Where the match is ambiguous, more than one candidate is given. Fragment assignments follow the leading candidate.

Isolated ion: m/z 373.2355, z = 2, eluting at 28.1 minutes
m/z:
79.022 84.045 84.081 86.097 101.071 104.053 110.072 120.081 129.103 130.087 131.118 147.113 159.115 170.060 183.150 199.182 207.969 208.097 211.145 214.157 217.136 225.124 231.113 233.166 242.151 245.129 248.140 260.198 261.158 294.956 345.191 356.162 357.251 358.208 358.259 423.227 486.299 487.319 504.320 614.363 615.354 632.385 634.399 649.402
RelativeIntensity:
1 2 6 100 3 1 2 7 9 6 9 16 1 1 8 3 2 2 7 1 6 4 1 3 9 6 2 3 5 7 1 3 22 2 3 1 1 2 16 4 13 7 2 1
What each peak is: y_1 +K = 147.113 | y_2 +L = 260.198 | y_4 +PF = 504.320 | y_6 +AG = 632.385 | b_3 +LAG = 242.151 | y_1-H2O = 129.103 | y_1-NH3 = 130.087 | y_6-NH3 = 615.354 | a_3 = 214.157 | int(PF-CO) = 217.136 | int(PF) = 245.129 | immonium K-NH3 = 84.081 | immonium L/I = 86.097 | immonium F = 120.081
Call: LAGPFLK (very likely, 90%)
Neutral mass: 744.456 Da
Order not shown by the fragments: A2-G3, P4-F5

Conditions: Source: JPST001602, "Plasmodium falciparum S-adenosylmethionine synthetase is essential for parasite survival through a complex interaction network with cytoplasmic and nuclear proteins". Protein cleavage by trypsin. Precursors were fragmented using HCD.